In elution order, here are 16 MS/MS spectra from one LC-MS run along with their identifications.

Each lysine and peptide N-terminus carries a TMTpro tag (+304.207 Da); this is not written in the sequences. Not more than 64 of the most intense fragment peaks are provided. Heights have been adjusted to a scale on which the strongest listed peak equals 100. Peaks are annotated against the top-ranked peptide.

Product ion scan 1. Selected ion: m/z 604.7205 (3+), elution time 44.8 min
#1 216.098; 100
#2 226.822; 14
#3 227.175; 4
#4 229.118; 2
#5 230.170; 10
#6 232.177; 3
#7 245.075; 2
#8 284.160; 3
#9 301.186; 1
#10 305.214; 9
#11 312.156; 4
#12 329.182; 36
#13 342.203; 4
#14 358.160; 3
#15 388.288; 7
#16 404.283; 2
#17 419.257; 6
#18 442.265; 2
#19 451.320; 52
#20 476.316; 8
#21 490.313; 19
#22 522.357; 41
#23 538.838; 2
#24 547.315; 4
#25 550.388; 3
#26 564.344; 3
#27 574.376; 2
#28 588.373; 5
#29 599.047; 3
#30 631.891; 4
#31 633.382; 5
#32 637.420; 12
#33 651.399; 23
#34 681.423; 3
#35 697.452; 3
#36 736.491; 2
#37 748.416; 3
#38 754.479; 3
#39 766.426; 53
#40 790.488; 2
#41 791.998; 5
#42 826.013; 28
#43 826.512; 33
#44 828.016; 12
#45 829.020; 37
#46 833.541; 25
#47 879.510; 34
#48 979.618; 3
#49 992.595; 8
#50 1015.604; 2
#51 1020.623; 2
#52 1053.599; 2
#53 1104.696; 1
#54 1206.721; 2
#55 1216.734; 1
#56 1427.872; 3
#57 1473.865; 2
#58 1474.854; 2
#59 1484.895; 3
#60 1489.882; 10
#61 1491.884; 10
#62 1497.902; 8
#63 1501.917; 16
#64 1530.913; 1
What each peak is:
451.320	y1
550.388	y2
637.420	y3
736.491	y4
833.541	y5
697.452	y7^2+
419.257	b1
547.315	b2
979.618	b3
490.313	b3^2+
538.838	b4^2+
588.373	b5^2+
631.891	b6^2+
681.423	b7^2+
599.047	precursor-NH3^3+
284.160	int PVS
305.214	whole tag
Leading candidate: NQKPVSVK
Confidence in the match: almost certain, 99%

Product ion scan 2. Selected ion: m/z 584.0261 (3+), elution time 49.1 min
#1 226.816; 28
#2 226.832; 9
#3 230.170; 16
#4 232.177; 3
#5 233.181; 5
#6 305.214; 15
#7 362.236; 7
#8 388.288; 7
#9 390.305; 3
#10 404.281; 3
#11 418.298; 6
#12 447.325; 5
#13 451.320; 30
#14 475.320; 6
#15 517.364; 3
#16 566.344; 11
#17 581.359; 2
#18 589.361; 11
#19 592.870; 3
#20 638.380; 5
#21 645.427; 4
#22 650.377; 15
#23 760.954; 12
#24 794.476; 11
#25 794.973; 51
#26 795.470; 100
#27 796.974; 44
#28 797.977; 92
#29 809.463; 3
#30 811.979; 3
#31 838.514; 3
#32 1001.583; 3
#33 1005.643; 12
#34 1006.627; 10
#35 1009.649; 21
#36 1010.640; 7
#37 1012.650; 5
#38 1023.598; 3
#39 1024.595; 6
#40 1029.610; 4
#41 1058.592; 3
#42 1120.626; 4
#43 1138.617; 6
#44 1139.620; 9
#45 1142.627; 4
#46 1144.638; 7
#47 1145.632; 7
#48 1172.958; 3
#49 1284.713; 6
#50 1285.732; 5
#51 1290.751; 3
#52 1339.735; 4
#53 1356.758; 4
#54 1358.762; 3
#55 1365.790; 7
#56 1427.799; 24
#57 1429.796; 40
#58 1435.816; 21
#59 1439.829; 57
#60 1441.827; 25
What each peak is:
451.320	y1
566.344	y2
581.359	y4^2+
638.380	y5^2+
362.236	b1
475.320	b2
589.361	b3
592.870	b5^2+
650.377	b6^2+
447.325	a2
305.214	whole tag
Leading candidate: GLNYKDK
Confidence in the match: highly likely, 90%

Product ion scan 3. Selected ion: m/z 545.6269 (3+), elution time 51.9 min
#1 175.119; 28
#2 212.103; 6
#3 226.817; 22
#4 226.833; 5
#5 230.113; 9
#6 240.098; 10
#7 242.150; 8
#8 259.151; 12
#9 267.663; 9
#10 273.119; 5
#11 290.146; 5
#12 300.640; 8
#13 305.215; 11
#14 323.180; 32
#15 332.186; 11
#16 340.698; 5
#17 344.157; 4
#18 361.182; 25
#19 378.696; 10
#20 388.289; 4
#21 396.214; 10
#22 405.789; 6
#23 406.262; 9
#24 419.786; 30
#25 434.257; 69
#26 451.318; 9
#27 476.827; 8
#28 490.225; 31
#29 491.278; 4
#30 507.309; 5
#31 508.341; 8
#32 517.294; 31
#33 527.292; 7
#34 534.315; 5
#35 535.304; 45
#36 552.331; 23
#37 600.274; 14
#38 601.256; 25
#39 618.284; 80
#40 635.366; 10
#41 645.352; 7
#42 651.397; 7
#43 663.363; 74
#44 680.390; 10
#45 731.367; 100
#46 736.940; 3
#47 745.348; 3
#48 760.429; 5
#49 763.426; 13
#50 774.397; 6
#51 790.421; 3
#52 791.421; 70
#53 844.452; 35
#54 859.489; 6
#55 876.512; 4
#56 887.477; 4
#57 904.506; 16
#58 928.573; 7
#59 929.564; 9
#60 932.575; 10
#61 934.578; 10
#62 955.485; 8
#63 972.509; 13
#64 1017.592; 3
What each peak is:
175.119	y1
290.146	y2
361.182	y3
490.225	y4
618.284	y5
731.367	y6
844.452	y7
972.509	y8
434.257	b1
535.304	b2
663.363	b3
791.421	b4
904.506	b5
1017.592	b6
273.119	y2-NH3
344.157	y3-NH3
600.274	y5-H2O
601.256	y5-NH3
300.640	y5-H2O^2+
955.485	y8-NH3
517.294	b2-H2O
645.352	b3-H2O
774.397	b4-NH3
887.477	b5-NH3
406.262	a1
507.309	a2
635.366	a3
763.426	a4
876.512	a5
212.103	int TQ-H2O
230.113	int TQ
242.150	int QL
305.215	whole tag
Leading candidate: ETQQLIQEADR
Confidence in the match: almost certain, 99%

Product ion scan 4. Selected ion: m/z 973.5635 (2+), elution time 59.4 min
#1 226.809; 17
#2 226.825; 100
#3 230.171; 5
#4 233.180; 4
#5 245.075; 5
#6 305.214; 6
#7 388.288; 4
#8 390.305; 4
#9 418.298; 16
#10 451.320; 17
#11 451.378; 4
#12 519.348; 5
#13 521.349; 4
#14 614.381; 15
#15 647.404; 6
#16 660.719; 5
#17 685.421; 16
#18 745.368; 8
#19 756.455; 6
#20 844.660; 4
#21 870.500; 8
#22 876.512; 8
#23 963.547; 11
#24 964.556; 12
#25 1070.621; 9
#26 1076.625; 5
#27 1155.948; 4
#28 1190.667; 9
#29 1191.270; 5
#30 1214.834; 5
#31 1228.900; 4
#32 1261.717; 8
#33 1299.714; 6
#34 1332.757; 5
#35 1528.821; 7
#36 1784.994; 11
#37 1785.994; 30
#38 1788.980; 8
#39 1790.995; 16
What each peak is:
451.320	y1
614.381	y2
685.421	y3
756.455	y4
870.500	y5
1070.621	y7
1299.714	y9
1528.821	y11
418.298	b1
519.348	b2
647.404	b3
876.512	b5
963.547	b6
1076.625	b7
1190.667	b8
1261.717	b9
1332.757	b10
390.305	a1
964.556	precursor-H2O^2+
305.214	whole tag
Leading candidate: LTQTQSLNAAYK
Confidence in the match: almost certain, 99%

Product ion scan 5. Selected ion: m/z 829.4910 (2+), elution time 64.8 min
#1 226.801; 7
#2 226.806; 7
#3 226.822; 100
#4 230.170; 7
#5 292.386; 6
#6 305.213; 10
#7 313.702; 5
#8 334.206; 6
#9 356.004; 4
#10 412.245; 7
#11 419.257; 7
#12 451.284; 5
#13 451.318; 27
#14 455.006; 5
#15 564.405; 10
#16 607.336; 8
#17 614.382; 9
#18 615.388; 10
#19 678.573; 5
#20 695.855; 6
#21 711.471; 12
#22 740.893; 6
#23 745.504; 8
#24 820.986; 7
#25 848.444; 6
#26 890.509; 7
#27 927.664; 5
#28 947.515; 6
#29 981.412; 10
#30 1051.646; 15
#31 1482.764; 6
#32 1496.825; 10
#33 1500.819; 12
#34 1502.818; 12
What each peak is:
451.318	y1
564.405	y2
711.471	y3
1051.646	y7
419.257	b1
607.336	b3
848.444	b6
947.515	b7
820.986	precursor-NH3^2+
305.213	whole tag
Leading candidate: NSTPSGVFLK
Confidence in the match: almost certain, 99%

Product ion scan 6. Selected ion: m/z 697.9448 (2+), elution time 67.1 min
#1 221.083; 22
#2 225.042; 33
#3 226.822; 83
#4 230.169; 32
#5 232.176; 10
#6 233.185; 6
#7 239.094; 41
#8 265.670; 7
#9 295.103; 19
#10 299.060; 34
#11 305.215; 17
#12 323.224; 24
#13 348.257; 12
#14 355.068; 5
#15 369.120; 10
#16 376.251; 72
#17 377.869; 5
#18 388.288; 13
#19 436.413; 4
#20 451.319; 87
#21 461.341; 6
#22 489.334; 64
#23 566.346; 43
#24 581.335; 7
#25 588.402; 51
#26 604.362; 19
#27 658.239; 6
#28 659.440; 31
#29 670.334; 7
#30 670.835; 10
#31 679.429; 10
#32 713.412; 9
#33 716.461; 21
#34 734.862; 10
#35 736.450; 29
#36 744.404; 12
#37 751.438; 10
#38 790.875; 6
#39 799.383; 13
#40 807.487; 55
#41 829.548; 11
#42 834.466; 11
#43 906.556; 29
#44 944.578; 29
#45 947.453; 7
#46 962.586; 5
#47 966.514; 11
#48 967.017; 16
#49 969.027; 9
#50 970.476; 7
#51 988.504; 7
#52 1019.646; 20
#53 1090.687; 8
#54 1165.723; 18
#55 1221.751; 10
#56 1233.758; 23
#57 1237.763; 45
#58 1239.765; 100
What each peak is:
451.319	y1
566.346	y2
679.429	y3
736.450	y4
807.487	y5
906.556	y6
1019.646	y7
376.251	b1
489.334	b2
588.402	b3
659.440	b4
716.461	b5
829.548	b6
944.578	b7
348.257	a1
461.341	a2
305.215	whole tag
Leading candidate: ALVAGLDK
Confidence in the match: almost certain, 99%

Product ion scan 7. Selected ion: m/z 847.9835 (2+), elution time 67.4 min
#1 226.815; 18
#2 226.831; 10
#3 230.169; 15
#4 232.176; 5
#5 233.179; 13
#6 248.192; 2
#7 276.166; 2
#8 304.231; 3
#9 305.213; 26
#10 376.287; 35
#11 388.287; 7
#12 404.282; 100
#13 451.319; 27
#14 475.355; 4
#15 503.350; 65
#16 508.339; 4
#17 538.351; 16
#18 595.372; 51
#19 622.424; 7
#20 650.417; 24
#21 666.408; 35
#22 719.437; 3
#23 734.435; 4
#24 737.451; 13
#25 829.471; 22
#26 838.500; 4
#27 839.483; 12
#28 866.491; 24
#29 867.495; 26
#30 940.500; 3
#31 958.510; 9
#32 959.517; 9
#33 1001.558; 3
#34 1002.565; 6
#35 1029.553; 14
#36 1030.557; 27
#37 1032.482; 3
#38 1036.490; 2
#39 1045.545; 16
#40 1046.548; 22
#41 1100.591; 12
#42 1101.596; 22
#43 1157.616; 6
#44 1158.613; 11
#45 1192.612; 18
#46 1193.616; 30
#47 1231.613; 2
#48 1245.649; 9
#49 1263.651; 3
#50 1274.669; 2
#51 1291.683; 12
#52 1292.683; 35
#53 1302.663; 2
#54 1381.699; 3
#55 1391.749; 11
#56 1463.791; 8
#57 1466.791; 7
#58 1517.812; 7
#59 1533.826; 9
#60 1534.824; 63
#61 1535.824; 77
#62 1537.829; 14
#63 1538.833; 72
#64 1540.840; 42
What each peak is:
451.319	y1
538.351	y2
595.372	y3
666.408	y4
829.471	y5
958.510	y6
1045.545	y7
1192.612	y8
1291.683	y9
404.282	b1
503.350	b2
650.417	b3
737.451	b4
866.491	b5
1029.553	b6
1100.591	b7
1157.616	b8
940.500	y6-H2O
719.437	b4-H2O
376.287	a1
475.355	a2
622.424	a3
838.500	a5
1001.558	a6
305.213	whole tag
867.495	b5 isotope
959.517	y6 isotope
Leading candidate: VVFSEYAGSK
Confidence in the match: almost certain, 99%

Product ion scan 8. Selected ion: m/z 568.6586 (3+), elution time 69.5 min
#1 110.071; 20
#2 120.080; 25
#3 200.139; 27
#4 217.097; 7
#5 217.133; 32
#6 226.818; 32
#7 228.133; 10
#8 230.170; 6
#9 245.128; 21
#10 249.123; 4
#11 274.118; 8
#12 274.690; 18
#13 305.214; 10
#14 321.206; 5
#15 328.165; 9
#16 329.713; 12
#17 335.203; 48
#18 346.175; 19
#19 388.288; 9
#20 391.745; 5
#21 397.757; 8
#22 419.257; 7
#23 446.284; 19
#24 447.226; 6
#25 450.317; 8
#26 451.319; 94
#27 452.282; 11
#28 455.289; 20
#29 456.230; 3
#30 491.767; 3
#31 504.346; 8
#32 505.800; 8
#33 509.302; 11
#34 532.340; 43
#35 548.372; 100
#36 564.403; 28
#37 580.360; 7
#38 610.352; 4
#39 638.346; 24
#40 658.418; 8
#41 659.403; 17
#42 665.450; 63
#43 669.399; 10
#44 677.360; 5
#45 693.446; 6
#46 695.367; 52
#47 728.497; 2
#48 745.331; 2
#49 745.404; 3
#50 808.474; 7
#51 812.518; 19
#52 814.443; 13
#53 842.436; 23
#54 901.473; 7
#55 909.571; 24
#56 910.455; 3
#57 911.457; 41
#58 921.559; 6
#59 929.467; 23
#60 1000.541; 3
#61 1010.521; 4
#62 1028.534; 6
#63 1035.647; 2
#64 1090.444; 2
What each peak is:
451.319	y1
548.372	y2
274.690	y2^2+
452.282	b1
509.302	b2
638.346	b3
695.367	b4
842.436	b5
929.467	b6
1028.534	b7
658.418	y3-H2O
659.403	y3-NH3
677.360	b4-H2O
911.457	b6-H2O
1010.521	b7-H2O
610.352	a3
814.443	a5
901.473	a6
1000.541	a7
200.139	int VQ-CO
228.133	int VQ
120.080	imm. F
305.214	whole tag
Leading candidate: FGEGFSVQPK
Confidence in the match: almost certain, 99%

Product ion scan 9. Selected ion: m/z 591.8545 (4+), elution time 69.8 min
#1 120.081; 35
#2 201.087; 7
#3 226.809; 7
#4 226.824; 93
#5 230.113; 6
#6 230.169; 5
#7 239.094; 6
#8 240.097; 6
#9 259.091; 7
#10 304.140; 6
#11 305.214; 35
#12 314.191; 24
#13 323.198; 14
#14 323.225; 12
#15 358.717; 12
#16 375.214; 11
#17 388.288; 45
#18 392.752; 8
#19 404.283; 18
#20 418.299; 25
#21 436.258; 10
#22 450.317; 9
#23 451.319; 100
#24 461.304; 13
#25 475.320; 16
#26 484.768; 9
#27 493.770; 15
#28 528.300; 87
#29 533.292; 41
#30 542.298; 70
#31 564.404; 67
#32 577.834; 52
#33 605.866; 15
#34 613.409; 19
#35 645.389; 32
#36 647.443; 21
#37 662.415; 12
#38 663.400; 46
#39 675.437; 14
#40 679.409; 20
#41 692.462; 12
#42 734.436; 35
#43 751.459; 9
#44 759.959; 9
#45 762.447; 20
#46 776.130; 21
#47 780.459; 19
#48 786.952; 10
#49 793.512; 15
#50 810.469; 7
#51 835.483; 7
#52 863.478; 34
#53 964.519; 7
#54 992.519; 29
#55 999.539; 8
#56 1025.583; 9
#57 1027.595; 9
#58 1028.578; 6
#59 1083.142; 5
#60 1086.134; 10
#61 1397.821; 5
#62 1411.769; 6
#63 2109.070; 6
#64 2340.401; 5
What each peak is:
451.319	y1
564.404	y2
692.462	y3
793.512	y4
613.409	y5^2+
751.459	y7^2+
418.299	b1
475.320	b2
663.400	b4
734.436	b5
863.478	b6
992.519	b7
675.437	y3-NH3
645.389	b4-H2O
835.483	a6
662.415	int KTQ
810.469	int EFKT
120.081	imm. F
305.214	whole tag
Leading candidate: LGTSAEEFKTQLK
Confidence in the match: almost certain, 99%

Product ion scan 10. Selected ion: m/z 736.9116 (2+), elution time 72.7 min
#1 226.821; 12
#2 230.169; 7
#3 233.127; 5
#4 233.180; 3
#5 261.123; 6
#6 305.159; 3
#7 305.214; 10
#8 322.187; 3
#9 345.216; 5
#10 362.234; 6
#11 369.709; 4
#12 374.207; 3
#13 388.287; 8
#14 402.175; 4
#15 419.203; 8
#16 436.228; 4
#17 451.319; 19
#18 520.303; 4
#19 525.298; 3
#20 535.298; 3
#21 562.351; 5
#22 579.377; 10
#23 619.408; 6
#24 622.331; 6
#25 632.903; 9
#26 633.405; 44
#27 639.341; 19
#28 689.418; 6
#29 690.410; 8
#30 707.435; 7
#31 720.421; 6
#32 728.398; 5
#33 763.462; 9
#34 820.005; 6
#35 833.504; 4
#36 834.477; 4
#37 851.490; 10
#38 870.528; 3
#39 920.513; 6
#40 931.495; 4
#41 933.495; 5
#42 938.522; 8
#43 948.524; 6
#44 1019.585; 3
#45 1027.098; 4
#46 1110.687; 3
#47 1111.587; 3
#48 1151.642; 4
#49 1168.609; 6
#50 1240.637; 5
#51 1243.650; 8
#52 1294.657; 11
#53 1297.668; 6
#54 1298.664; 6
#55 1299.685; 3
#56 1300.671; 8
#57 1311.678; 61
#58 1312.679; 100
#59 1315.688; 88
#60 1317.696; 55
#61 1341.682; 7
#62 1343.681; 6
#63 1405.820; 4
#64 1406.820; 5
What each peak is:
322.187	y2
436.228	y3
535.298	y4
622.331	y5
834.477	y7
948.524	y8
1111.587	y9
362.234	b1
525.298	b2
639.341	b3
851.490	b5
938.522	b6
1151.642	b8
305.159	y2-NH3
419.203	y3-NH3
931.495	y8-NH3
920.513	b6-H2O
1019.585	b7-H2O
728.398	precursor-NH3^2+
305.214	whole tag
Leading candidate: GYNVLSVNFR
Confidence in the match: almost certain, 99%

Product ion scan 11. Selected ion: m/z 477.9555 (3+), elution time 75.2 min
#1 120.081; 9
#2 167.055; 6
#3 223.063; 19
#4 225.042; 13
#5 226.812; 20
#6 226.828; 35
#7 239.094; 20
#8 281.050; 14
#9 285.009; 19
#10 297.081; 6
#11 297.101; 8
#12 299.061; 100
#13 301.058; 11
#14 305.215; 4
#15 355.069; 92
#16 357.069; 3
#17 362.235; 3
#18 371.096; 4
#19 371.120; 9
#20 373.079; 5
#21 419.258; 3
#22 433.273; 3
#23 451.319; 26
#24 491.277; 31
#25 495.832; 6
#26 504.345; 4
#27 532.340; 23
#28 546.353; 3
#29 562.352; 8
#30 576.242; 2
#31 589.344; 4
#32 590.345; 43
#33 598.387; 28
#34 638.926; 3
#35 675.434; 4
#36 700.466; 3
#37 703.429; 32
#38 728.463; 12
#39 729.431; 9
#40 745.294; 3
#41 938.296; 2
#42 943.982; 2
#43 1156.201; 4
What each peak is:
451.319	y1
598.387	y2
729.431	y3
362.235	b1
491.277	b2
590.345	b3
703.429	b4
562.352	a3
675.434	a4
120.081	imm. F
305.215	whole tag
Leading candidate: GEVLMFK
Confidence in the match: almost certain, 99%

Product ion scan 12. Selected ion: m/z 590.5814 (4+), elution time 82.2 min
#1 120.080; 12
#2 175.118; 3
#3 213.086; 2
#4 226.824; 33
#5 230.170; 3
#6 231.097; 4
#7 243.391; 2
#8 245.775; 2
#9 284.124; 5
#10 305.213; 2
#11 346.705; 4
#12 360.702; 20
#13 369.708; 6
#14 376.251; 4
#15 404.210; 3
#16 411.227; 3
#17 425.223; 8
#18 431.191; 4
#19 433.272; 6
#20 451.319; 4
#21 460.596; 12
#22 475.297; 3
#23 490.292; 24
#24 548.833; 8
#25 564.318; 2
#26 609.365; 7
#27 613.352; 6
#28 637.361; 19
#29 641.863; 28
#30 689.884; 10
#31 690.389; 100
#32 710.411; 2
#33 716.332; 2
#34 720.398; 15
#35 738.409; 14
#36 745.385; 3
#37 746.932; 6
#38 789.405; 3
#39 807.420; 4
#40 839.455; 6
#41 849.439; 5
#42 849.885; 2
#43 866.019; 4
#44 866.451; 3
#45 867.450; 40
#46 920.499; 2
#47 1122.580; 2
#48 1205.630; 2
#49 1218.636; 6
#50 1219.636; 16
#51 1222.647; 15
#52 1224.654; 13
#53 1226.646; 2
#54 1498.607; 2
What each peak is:
175.118	y1
475.297	y5^2+
548.833	y6^2+
613.352	y7^2+
641.863	y8^2+
690.389	y9^2+
460.596	y9^3+
746.932	y10^2+
376.251	b1
433.272	b2
490.292	b3
637.361	b4
738.409	b5
867.450	b6
720.398	b5-H2O
849.439	b6-H2O
609.365	a4
710.411	a5
839.455	a6
213.086	int TE-H2O
231.097	int TE
284.124	int PGE
431.191	int PGEF
120.080	imm. F
305.213	whole tag
Leading candidate: AGGFTEIPGEFWVGKR
Confidence in the match: almost certain, 99%

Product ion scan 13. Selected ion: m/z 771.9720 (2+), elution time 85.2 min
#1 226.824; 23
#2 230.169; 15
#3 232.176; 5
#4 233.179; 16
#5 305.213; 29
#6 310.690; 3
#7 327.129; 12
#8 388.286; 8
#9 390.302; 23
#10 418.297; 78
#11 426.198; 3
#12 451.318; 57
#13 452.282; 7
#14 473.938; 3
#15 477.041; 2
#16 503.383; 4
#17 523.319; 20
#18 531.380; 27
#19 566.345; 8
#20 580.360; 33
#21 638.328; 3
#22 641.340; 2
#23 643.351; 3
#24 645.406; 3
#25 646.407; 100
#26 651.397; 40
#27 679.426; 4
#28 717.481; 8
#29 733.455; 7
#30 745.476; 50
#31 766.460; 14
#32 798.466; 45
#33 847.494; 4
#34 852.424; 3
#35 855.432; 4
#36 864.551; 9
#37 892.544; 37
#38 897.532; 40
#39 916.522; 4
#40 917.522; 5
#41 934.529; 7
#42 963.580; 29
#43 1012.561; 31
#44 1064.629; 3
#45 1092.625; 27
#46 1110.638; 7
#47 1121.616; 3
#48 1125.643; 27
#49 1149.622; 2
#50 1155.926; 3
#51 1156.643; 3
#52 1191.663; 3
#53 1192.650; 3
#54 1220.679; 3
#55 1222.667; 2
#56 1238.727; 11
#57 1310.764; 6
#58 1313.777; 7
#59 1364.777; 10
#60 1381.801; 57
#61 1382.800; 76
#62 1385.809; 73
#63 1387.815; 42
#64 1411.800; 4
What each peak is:
451.318	y1
580.360	y2
651.397	y3
798.466	y4
897.532	y5
1012.561	y6
1125.643	y7
418.297	b1
531.380	b2
646.407	b3
745.476	b4
892.544	b5
963.580	b6
1092.625	b7
390.302	a1
503.383	a2
717.481	a4
864.551	a5
1064.629	a7
305.213	whole tag
Leading candidate: LIDVFAEK
Confidence in the match: almost certain, 99%
Another precursor seems to contribute: FAPLNSWPDNVSLDK (3+, m/z 771.09): b2 523.319, y2 566.345, y3 679.426, b4 733.455, y4 766.460, b5 847.494, b6 934.529

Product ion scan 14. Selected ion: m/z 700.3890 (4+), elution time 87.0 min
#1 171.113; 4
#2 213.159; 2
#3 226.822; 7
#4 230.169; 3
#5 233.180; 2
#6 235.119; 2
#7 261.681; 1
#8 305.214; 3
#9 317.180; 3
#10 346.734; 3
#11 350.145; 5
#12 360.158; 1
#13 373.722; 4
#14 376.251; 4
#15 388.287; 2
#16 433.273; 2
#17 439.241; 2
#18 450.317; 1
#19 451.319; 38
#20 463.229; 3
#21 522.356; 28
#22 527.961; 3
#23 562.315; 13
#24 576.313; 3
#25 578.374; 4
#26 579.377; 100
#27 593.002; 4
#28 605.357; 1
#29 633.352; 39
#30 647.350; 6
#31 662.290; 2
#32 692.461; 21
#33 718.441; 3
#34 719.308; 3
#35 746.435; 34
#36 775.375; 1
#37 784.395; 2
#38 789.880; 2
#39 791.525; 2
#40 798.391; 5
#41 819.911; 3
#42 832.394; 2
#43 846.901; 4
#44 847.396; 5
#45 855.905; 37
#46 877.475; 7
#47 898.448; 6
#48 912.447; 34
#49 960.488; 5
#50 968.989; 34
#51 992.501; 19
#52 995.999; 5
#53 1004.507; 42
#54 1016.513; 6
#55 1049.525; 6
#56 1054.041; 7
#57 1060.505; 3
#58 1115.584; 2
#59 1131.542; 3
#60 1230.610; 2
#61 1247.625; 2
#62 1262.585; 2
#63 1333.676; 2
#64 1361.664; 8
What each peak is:
451.319	y1
522.356	y2
261.681	y2^2+
579.377	y3
692.461	y4
346.734	y4^2+
791.525	y5
376.251	b1
433.273	b2
562.315	b3
633.352	b4
746.435	b5
877.475	b6
992.501	b7
1049.525	b8
1247.625	b10
1361.664	b11
798.391	b13^2+
855.905	b14^2+
912.447	b15^2+
968.989	b16^2+
1004.507	b17^2+
1054.041	b18^2+
789.880	b13-NH3^2+
846.901	b14-H2O^2+
847.396	b14-NH3^2+
995.999	b17-NH3^2+
605.357	a4
718.441	a5
1333.676	a11
171.113	int AV
213.159	int VL
235.119	int PH
350.145	int PHD
360.158	int LMD
463.229	int PHDI
576.313	int PHDIL
647.350	int PHDILA
662.290	int PTNPHD
305.214	whole tag
Leading candidate: AGEALMDGPTNPHDILAVLGAK
Confidence in the match: almost certain, 99%

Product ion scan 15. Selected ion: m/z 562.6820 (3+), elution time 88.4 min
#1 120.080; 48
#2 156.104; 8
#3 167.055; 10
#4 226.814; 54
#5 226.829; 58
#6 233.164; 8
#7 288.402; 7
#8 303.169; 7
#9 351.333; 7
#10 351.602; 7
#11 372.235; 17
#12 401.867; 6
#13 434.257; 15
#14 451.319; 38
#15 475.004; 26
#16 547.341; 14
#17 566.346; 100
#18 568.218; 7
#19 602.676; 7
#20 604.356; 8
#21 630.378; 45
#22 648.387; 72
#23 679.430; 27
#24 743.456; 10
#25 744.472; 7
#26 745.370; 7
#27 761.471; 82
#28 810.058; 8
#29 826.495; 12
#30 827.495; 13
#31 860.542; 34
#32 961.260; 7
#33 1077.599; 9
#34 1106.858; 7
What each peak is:
451.319	y1
566.346	y2
679.430	y3
826.495	y4
434.257	b1
547.341	b2
648.387	b3
761.471	b4
860.542	b5
630.378	b3-H2O
743.456	b4-H2O
120.080	imm. F
Leading candidate: ELTLVFLDK
Confidence in the match: almost certain, 99%

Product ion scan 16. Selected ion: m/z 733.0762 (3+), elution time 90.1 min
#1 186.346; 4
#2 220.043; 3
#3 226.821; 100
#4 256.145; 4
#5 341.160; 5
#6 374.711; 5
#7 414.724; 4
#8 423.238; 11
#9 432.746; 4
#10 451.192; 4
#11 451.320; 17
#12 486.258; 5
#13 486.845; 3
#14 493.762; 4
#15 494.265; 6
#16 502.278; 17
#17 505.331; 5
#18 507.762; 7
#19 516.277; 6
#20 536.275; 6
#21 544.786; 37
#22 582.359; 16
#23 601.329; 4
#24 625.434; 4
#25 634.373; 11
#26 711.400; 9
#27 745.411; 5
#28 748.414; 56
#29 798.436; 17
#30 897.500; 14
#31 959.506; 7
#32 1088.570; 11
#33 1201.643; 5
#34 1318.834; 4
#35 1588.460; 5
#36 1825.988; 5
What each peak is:
451.320	y1
582.359	y2
711.400	y3
798.436	y4
897.500	y5
505.331	b2
634.373	b3
748.414	b4
1088.570	b7
1201.643	b8
341.160	int PWG
Leading candidate: SLENPWGLVVSEMK
Confidence in the match: almost certain, 99%

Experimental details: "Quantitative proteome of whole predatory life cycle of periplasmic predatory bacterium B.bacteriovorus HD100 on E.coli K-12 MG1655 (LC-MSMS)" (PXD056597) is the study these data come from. Sampled organism(s): Bdellovibrio bacteriovorus HD100. The protein sample was treated with trypsin for digestion. Spectrometer: Orbitrap Fusion Lumos.